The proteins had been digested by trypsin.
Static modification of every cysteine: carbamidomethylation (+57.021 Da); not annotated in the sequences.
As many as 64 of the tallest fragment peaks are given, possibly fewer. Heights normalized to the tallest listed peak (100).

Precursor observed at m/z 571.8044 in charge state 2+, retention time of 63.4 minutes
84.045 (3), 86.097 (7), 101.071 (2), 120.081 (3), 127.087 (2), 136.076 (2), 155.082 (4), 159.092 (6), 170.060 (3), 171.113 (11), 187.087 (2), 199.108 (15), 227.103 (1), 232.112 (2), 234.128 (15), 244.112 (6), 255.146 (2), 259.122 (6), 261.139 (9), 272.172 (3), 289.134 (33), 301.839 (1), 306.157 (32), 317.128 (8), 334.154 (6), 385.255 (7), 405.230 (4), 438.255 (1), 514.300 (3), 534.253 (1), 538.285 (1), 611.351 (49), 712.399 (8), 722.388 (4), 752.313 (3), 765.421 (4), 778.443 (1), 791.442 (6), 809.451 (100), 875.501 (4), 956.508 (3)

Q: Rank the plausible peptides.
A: WFPTPELPR
Match probability: 99%

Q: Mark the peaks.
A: 272.172 is y2, 385.255 is y3, 514.300 is y4, 611.351 is y5, 712.399 is y6, 809.451 is y7, 405.230 is y7^2+, 334.154 is b2, 255.146 is y2-NH3, 791.442 is y7-H2O, 306.157 is a2, 171.113 is int. PT-CO, 199.108 is int. PT, 227.103 is int. PE, 538.285 is int. PTPEL, 84.045 is immonium E-H2O, 86.097 is immonium L/I, 120.081 is immonium F, 159.092 is immonium W